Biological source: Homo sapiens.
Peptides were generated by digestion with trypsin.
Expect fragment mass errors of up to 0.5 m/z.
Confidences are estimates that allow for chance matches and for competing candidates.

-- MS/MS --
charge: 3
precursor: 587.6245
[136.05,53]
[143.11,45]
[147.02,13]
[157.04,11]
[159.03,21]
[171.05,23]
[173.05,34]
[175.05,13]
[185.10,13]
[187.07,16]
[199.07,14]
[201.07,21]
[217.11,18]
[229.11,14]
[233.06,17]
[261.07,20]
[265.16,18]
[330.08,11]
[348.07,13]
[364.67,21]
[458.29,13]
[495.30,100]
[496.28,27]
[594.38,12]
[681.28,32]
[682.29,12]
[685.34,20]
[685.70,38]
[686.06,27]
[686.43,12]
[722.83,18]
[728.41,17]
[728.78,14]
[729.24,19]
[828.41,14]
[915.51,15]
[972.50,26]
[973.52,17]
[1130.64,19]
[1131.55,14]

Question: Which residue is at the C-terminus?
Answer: K, lysine.

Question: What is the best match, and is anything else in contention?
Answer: {"GLMESISAGSFSVPGGHK": 0.99}

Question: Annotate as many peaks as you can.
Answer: 495.30: y5; 143.11: a2; 681.28: y7; 496.28: y5 isotope; 972.50: y10; 171.05: b2; 1130.64: y12; 973.52: y10 isotope; 915.51: y9; 1131.55: y12 isotope; 828.41: y8; 147.02: y1; 458.29: y9 2+ or b10-H2O 2+; 594.38: y6; 682.29: y7 isotope

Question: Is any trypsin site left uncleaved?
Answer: No.